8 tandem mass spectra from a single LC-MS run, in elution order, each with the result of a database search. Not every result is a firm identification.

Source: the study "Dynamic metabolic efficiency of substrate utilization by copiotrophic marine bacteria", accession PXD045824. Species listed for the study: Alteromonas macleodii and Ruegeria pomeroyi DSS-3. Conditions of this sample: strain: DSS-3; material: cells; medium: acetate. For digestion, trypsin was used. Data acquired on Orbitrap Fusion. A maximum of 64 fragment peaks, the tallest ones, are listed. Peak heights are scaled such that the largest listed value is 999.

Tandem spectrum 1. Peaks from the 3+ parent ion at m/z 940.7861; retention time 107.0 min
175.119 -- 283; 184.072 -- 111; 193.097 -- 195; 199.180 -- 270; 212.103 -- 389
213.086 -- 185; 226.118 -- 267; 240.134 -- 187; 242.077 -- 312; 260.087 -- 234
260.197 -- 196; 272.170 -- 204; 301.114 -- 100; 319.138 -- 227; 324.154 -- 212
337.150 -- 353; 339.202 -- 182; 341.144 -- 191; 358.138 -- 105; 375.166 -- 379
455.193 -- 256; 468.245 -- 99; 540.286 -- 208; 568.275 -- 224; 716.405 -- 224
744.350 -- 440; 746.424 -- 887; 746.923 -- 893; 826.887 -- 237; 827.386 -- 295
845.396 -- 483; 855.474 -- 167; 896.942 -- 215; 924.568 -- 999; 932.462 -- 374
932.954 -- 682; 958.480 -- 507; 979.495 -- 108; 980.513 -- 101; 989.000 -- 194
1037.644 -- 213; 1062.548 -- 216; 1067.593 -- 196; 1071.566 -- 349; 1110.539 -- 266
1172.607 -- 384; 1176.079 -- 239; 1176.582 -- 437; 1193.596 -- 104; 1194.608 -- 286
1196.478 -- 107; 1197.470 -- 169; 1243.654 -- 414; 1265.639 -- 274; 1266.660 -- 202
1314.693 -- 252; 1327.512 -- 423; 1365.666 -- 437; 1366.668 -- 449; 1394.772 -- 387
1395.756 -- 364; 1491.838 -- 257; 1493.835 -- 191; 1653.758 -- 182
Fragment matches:
- 175.119: y1 +R
- 924.568: y8
- 1037.644: y9 +L
- 1394.772: y12 +PEM
- 1491.838: y13 +P
- 746.424: y13^2+
- 1196.478: b11
- 1327.512: b12 +M
- 746.923: y13^2+ M+1
Top hit: EADQQAAHC[+57.0215]NAMPPEMLPQLVAIQR at M+2
Conf.: very likely

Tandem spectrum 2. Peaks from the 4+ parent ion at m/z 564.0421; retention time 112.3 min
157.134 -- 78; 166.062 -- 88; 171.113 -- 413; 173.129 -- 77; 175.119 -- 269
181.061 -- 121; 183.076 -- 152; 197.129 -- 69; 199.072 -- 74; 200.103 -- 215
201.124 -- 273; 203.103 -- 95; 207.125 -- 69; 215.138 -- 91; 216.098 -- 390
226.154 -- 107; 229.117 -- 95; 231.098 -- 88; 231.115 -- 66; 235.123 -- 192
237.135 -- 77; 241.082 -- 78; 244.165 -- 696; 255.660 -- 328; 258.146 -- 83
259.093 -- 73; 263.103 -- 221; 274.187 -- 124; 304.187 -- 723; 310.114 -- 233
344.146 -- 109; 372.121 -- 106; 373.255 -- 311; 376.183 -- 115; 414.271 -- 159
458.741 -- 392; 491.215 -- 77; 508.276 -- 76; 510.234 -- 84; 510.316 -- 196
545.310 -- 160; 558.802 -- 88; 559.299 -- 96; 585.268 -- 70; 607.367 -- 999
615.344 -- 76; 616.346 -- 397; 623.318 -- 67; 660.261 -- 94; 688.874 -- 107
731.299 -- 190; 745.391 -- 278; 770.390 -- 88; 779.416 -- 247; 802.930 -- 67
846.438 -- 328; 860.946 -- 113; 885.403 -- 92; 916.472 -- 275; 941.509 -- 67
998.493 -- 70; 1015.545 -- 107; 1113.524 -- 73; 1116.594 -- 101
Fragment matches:
- 175.119: y1 +R
- 274.187: y2 +V
- 373.255: y3 +V
- 510.316: y4 +H
- 255.660: y4^2+
- 607.367: y5 +P
- 304.187: y5^2+
- 779.416: y7 +GD
- 916.472: y8 +H
- 458.741: y8^2+
- 1015.545: y9 +V
- 508.276: y9^2+
- 1116.594: y10 +T
- 558.802: y10^2+
- 615.344: y11^2+ +L
- 688.874: y12^2+ +F
- 802.930: y14^2+ +LD
- 171.113: b2 +GL
- 258.146: b3 +S
- 173.129: int(LS-CO)
- 197.129: int(LT-H2O)
- 201.124: int(LS)
- 215.138: int(LT)
- 216.098: int(SQ)
- 229.117: int(DL)
- 237.135: int(VH)
- 263.103: int(FD)
- 310.114: int(HGD)
- 344.146: int(DLD)
- 376.183: int(FDL)
- 491.215: int(FDLD)
- 559.299: y10^2+ M+1
Top hit: GLSQFDLDFLTVHGDPHVVR at M+1
Conf.: near certain

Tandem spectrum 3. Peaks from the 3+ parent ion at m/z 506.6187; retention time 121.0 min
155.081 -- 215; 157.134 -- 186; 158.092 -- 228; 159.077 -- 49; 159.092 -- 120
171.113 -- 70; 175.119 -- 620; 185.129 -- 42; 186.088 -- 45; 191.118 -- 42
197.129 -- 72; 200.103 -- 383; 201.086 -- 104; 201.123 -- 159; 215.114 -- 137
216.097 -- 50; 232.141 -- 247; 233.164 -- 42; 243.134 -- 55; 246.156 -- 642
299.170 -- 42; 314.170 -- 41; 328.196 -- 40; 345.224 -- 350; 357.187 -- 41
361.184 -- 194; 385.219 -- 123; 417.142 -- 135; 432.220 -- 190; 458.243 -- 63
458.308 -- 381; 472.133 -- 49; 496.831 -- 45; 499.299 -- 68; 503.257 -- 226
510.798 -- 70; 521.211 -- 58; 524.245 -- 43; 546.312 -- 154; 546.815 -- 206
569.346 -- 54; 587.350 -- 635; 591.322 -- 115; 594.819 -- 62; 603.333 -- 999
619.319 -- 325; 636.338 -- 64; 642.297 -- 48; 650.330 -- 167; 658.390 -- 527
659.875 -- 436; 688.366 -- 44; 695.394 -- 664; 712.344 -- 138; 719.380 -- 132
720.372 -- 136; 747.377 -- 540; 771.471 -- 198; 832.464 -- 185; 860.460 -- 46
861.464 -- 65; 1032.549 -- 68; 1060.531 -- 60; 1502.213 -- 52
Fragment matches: nothing assigned
Top hit: unknown

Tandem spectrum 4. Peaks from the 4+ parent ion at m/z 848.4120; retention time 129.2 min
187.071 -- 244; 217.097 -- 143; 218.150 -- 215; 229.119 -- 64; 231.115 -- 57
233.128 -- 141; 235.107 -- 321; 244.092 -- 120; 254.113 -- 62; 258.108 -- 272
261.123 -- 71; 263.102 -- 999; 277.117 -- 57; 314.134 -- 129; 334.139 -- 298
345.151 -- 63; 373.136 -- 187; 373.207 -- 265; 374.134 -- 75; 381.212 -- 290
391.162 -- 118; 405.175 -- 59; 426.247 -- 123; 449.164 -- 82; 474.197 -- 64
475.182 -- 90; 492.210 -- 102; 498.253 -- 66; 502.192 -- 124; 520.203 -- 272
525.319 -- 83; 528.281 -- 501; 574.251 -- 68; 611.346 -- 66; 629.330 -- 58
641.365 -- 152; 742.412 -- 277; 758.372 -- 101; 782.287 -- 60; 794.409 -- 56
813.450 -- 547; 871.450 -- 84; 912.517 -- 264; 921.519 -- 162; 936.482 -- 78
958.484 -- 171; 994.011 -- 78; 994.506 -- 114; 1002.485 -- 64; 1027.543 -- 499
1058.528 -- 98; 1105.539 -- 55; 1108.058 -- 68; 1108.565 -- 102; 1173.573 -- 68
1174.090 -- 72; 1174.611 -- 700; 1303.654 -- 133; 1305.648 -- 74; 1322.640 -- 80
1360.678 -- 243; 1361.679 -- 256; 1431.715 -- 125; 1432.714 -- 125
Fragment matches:
- 218.150: y2 +AK
- 426.247: y4 +HA
- 525.319: y5 +V
- 921.519: y9
- 1322.640: y13
- 958.484: y18^2+
- 994.011: y19^2+ +A
- 1058.528: y20^2+ +E
- 1108.058: y21^2+ +V
- 1173.573: y22^2+ +M
- 254.113: b3-H2O
- 994.506: y19^2+ M+1
- 1108.565: y21^2+ M+1
Top hit: SSPYPTDIALMVEAPIFHVNGDDPEAVVHAAK
Conf.: very likely

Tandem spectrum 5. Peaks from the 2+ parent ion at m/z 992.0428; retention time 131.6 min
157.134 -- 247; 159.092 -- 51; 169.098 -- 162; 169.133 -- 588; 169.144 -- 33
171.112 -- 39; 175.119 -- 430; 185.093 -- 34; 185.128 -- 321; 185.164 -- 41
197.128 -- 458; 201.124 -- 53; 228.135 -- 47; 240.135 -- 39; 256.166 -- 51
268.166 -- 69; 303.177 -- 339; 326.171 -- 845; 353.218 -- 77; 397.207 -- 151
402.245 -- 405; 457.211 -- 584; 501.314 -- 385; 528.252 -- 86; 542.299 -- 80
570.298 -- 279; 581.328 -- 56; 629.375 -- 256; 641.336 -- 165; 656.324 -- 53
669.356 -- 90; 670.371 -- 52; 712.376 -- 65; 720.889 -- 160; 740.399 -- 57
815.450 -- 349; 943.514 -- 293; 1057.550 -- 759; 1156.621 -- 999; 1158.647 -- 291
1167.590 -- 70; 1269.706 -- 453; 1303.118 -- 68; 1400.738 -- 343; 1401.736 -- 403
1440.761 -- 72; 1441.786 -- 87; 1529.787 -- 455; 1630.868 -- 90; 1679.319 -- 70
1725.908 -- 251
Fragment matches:
- 175.119: y1 +R
- 303.177: y2 +Q
- 402.245: y3 +V
- 501.314: y4 +V
- 629.375: y5 +Q
- 815.450: y6 +W
- 943.514: y7 +Q
- 1057.550: y8 +N
- 1156.621: y9 +V
- 1269.706: y10 +I
- 1400.738: y11 +M
- 1529.787: y12 +E
- 1725.908: y14 +PV
- 185.128: b2 +AL
- 256.166: b3 +A
- 353.218: b4 +P
- 581.328: b6 +VE
- 712.376: b7 +M
- 570.298: y9-NH3^2+
- 157.134: a2
- 169.098: int(AP)
- 169.133: int(PV-CO)
- 197.128: int(PV)
- 228.135: int(QV)
- 268.166: int(APV)
- 326.171: int(PVE)
- 397.207: int(APVE)
- 457.211: int(PVEM)
- 528.252: int(VNQW)
- 159.092: imm(W)
- 1401.736: y11 M+1
Top hit: ALAPVEMIVNQWQVVQR at M+2
Conf.: near certain

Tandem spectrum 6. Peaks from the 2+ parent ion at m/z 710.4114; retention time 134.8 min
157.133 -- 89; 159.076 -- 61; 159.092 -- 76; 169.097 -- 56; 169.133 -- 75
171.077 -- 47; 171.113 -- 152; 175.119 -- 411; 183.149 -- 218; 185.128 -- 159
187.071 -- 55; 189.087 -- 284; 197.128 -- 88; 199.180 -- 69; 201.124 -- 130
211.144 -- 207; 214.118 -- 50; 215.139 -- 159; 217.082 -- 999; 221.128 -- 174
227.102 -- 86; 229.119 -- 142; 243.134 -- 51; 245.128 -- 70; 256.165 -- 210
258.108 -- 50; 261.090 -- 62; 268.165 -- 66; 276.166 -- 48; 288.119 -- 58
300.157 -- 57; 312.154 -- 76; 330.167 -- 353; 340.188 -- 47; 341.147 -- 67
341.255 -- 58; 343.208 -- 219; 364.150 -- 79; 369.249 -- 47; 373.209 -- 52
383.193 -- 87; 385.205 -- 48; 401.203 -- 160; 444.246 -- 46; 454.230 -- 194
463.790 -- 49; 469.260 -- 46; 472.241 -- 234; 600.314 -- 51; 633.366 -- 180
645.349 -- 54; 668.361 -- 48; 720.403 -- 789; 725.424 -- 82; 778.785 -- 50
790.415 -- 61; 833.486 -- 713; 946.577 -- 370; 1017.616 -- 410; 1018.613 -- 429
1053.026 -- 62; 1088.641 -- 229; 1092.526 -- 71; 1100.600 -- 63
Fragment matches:
- 175.119: y1 +R
- 276.166: y2 +T
- 633.366: y5 +PFL
- 720.403: y6 +S
- 833.486: y7 +I
- 946.577: y8 +L
- 1017.616: y9 +A
- 1088.641: y10 +A
- 217.082: b2 +SE
- 330.167: b3 +L
- 401.203: b4 +A
- 472.241: b5 +A
- 312.154: b3-H2O
- 383.193: b4-H2O
- 454.230: b5-H2O
- 189.087: a2
- 373.209: a4
- 444.246: a5
- 157.133: int(LA-CO)
- 185.128: int(LA)
- 197.128: int(LT-H2O)
- 201.124: int(IS)
- 215.139: int(LT)
- 243.134: int(EL)
- 245.128: int(PF)
- 256.165: int(LAA)
- 369.249: int(LAAL)
- 1018.613: y9 M+1
Top hit: SELAALISPFLTR at M+2
Conf.: near certain

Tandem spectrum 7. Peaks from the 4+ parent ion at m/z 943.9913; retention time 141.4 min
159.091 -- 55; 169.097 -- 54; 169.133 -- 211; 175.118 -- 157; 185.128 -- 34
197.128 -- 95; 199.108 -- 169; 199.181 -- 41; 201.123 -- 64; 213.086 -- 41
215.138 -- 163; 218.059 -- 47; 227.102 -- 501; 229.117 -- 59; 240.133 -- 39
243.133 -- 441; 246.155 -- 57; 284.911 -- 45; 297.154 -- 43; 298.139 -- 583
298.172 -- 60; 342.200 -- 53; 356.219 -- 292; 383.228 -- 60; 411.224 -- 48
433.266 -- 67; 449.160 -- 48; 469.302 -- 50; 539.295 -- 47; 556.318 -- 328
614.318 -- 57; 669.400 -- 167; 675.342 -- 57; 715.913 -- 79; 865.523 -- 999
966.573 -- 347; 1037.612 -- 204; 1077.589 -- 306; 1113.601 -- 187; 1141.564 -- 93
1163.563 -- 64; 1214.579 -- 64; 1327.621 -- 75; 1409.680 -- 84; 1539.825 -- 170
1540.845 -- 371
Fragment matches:
- 175.118: y1 +R
- 556.318: y5
- 669.400: y6 +L
- 865.523: y8 +PV
- 433.266: y8^2+
- 966.573: y9 +T
- 1037.612: y10 +A
- 243.133: b2 +LE
- 356.219: b3 +L
- 469.302: b4 +L
- 539.295: y5-NH3
- 215.138: a2
- 169.097: int(AP)
- 169.133: int(PV-CO)
- 185.128: int(AL)
- 197.128: int(PV)
- 199.108: int(TP)
- 201.123: int(LS)
- 213.086: int(DP)
- 227.102: int(PE)
- 229.117: int(LD)
- 298.139: int(EAP)
- 342.200: int(LLD)
- 383.228: int(LATP)
- 411.224: int(PEAL)
Top hit: LELLDFADPDALSDHLYEAPVPEALATPVLPLGNR at M+1
Conf.: very likely

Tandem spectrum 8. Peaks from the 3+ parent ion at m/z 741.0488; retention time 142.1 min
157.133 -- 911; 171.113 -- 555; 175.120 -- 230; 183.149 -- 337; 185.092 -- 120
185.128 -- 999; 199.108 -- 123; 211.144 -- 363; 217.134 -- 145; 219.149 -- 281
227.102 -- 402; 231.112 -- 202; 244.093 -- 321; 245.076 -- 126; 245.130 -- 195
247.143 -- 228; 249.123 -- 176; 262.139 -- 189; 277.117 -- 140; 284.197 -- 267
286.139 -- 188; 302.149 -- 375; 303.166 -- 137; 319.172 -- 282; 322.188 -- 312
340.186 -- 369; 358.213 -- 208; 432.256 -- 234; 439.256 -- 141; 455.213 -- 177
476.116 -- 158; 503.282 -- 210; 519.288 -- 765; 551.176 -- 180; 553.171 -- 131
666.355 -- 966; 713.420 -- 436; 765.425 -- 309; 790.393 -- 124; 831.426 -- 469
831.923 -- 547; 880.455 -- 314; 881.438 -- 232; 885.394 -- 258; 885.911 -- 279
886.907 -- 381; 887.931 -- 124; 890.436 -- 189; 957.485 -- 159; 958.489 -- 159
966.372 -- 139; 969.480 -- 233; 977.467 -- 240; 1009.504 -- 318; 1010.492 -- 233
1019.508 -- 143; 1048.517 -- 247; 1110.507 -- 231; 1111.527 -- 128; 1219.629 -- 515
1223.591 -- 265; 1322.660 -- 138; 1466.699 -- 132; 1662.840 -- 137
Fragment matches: nothing assigned
Top hit: unknown